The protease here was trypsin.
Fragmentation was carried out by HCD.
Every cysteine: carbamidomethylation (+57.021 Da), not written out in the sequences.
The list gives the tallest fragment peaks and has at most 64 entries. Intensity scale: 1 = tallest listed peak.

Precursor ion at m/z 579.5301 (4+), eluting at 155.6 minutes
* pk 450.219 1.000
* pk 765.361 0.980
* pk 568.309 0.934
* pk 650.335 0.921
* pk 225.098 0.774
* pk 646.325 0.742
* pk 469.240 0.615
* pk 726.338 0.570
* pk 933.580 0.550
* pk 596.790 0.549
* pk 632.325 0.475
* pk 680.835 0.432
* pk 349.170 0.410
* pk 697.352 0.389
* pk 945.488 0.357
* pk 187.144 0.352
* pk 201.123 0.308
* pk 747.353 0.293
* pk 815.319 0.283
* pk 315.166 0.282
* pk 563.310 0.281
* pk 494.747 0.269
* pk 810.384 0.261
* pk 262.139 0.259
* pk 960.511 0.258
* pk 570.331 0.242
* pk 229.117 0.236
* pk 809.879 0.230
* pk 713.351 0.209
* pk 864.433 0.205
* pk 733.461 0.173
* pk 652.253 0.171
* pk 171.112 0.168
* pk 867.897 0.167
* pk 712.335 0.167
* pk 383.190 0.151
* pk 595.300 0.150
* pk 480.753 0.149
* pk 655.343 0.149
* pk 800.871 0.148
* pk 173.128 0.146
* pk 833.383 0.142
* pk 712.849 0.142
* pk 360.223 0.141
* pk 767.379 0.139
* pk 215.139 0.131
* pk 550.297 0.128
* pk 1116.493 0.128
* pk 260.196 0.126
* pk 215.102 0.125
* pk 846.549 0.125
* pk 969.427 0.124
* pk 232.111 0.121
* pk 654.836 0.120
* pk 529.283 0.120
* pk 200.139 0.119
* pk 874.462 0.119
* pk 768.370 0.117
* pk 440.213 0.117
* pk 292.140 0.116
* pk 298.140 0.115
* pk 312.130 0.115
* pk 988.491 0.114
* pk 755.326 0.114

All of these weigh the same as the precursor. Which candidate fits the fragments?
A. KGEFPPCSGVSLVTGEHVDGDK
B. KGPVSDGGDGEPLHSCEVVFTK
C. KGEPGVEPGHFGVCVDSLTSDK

Answer: C
The b and y ion matches total 2 for A, 0 for B and 19 for C.

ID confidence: confident, 99%
Ions assigned: internal SL-28 at 173.128, internal LT-28 at 187.144, internal SL at 201.123, internal VD at 215.102, internal LT at 215.139, internal VE at 229.117, y2 at 262.139, internal PGH at 292.140, b3-17 at 298.140, b3 at 315.166, y3 at 349.170, y7^2 at 383.190, y4 at 450.219, b5 at 469.240, b10^2 at 494.747, b6-18 at 550.297, y5 at 563.310, b6 at 568.309, internal PGHFGV at 595.300, b12^2 at 596.790, y6-18 at 632.325, b13^2 at 646.325, y6 at 650.335, b7 at 697.352, b14^2 at 726.338, y7-18 at 747.353, y7 at 765.361, y15-18^2 at 800.871, y15^2 at 809.879, y15^2 isotope at 810.384, b16^2 at 833.383, y8 at 864.433, b17-18^2 at 867.897, b10 at 988.491